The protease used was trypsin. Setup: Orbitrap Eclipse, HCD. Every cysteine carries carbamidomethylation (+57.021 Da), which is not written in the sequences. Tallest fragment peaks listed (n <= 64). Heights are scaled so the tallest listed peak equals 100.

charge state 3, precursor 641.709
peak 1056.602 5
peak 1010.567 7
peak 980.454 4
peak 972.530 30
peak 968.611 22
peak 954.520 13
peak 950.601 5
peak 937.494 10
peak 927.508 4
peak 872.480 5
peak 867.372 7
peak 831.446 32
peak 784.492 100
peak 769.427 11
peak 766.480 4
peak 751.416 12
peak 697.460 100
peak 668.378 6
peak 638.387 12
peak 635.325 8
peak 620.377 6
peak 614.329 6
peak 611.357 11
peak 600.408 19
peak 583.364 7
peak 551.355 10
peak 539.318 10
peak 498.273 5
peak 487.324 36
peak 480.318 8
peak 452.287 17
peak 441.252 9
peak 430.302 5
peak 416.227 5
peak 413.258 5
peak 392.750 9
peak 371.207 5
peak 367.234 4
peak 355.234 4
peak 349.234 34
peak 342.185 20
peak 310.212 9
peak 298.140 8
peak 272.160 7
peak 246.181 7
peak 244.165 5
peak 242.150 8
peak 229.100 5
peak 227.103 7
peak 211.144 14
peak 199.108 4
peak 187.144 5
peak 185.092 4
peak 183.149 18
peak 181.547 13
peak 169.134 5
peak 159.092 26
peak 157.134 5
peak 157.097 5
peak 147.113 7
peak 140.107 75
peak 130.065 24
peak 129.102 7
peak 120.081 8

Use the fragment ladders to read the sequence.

Precursor: m/z 641.709; charge: 3+; neutral mass: 1922.105 Da.

y ladder (C-terminus first), start = water + proton (19.018):
y1 147.113: +128.095 = K
y2 246.181: +99.068 = V
y ion 430.302: +184.121 = possibly A + L/I
y ion 487.324: +57.022 = G
y ion 600.408: +113.084 = L/I
y ion 697.460: +97.052 = P
y ion 784.492: +87.032 = S
y ion 968.611: +184.119 = possibly A + L/I
Final y -> MH+: 954.50 = an unread stretch

Series: b; read from: N-terminus; start: a proton (1.007):
b2 229.100: +228.093 = possibly D + L/I, or E + V, or M + P, or N + N
b3 342.185: +113.085 = L/I
b4 441.252: +99.067 = V
b5 498.273: +57.021 = G
b6 611.357: +113.084 = L/I
b7 668.378: +57.021 = G
b8 769.427: +101.049 = T

b 769.427 plus y 968.611 differs from the neutral mass plus two protons by 186.08 = W

These singly charged ions give only part of the sequence: [228.093 Da]LVGLGTW[184.119 Da]SPLG[184.121 Da]VK. Mass does not tell L from I, so L stands for either.

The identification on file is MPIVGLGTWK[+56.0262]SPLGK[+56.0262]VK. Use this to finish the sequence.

MP weighs 228.093, for the gap of 228.093.
K[+56.0262] weighs 184.121, for the gap of 184.119.
K[+56.0262] weighs 184.121, for the gap of 184.121.
Whole peptide: calculated 1922.106 Da, measured 1922.105.

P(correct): 0.90
Explained peaks:
mz,ion
784.492,y7
697.460,y6
487.324,y4
349.234,y6 2+
159.092,imm. W
968.611,y8
342.185,b3
600.408,y5
183.149,PI-CO internal
452.287,PLGK[+56.0262] internal
211.144,PI internal
751.416,b8-H2O
769.427,b8
611.357,b6
551.355,PLGK[+56.0262]V internal
937.494,b9-H2O
441.252,b4
310.212,PIV internal
392.750,y7 2+
242.150,GK[+56.0262] internal
480.318,PIVGL internal
272.160,K[+56.0262]S internal
583.364,a6
147.113,y1
246.181,y2
129.102,y1-H2O
668.378,b7
950.601,y8-H2O
413.258,a4
244.165,y4 2+
157.097,VG internal
371.207,WK[+56.0262] internal
430.302,y3
229.100,b2
498.273,b5
367.234,PIVG internal
766.480,y7-H2O
355.234,LGK[+56.0262] internal
185.092,SP internal